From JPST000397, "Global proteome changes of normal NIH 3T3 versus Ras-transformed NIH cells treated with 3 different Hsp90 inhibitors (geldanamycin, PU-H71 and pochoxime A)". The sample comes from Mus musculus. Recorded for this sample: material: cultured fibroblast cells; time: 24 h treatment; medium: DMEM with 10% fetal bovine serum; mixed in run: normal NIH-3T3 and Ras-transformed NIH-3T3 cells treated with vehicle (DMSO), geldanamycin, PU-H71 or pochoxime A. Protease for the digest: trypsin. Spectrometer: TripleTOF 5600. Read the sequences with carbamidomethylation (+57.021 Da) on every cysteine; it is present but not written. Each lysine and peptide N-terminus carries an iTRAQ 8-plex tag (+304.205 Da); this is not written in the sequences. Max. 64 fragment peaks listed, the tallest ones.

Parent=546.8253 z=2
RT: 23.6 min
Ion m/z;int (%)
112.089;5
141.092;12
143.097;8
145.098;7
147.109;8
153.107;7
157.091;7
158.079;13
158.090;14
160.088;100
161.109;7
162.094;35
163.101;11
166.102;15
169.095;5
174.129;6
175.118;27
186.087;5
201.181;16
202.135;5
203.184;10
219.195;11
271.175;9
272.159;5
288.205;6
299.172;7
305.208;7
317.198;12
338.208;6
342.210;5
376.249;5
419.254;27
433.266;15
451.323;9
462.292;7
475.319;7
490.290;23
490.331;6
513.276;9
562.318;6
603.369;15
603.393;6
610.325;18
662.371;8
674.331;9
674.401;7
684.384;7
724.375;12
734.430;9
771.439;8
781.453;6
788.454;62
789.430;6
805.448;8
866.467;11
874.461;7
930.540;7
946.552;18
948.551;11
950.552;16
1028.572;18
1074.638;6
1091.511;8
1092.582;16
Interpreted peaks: 419.254 -> b1, 175.118 -> y1, 490.290 -> b2, 603.369 -> b3, 158.090 -> y1-17, 734.430 -> b4, 271.175 -> y2-17, 805.448 -> b5, 462.292 -> a2, 674.401 -> y6, 288.205 -> y2, 342.210 -> y3-17
Top hit: NAIMAIR
How sure: good, 95%
Next best: NALMAIR, speculative, 5%
Mass alone cannot separate the I and L versions.
Theoretical neutral mass: 1091.6428 Da
Measured neutral mass: 1091.636 Da